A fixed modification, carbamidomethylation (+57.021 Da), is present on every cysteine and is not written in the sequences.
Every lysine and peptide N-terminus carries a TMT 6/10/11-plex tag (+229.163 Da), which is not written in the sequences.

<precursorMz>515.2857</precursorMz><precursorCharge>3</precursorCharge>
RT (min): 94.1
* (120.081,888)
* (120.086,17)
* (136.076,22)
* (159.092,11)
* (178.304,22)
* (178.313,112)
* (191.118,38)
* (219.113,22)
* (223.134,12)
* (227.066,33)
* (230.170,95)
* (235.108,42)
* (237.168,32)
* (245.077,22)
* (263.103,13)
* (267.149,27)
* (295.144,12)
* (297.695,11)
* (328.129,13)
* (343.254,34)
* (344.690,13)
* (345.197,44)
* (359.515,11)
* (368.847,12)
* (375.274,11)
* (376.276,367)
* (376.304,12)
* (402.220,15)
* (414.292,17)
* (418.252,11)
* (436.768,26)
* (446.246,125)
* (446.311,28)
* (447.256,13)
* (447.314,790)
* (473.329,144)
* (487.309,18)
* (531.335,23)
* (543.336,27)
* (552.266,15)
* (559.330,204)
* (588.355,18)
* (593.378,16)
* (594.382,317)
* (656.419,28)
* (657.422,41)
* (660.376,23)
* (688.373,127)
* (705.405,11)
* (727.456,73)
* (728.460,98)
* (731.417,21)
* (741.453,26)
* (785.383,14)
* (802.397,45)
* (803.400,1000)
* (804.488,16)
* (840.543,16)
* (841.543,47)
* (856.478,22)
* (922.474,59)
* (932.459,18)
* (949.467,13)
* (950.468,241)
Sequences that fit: {"DTLEDFFAK": "secure, 99%"}
Formula: C66[13C]8H112N12[15N]2O21 | Calculated mass: 1542.8336 Da | Share of listed intensity explained: 81% | Cleavages seen: 8 of 8 | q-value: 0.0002 | Residues the ladder does not order: none
Explained peaks: 803.400 = b(5); 120.081 = Imm-F; 447.314 = y(2); 376.276 = y(1); 594.382 = y(3); 950.468 = b(6); 559.330 = b(3); 688.373 = b(4); 446.246 = b(2); 230.170 = intact tag; 922.474 = a(6); 345.197 = b(1); 235.108 = internal DF-CO; 191.118 = internal FA-CO; 227.066 = internal ED-H2O; 267.149 = internal FF-CO; 741.453 = y(4); 531.335 = a(3); 660.376 = a(4); 245.077 = internal ED; 219.113 = internal FA; 856.478 = y(5); 932.459 = b(6)-H2O; 785.383 = b(5)-H2O; 263.103 = internal DF; 295.144 = internal FF; 297.695 = y(3)^2; 418.252 = a(2)
Likely also present: LAELALIDPK (3+, m/z 514.33): 414.292 = b(2); 473.329 = y(2); 543.336 = b(3); 588.355 = y(3); 656.419 = b(4); 727.456 = b(5); 840.543 = b(6)

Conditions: Origin (species): Arabidopsis thaliana. Sample details: strain: Col-4; material: seedlings; genotype: wild type; medium: half-strength Murashige and Skoog, 1% sucrose, agar; fraction: 5. Proteolytic enzyme: trypsin. Mass spectrometer: Orbitrap Fusion Lumos. Fragmentation method: HCD.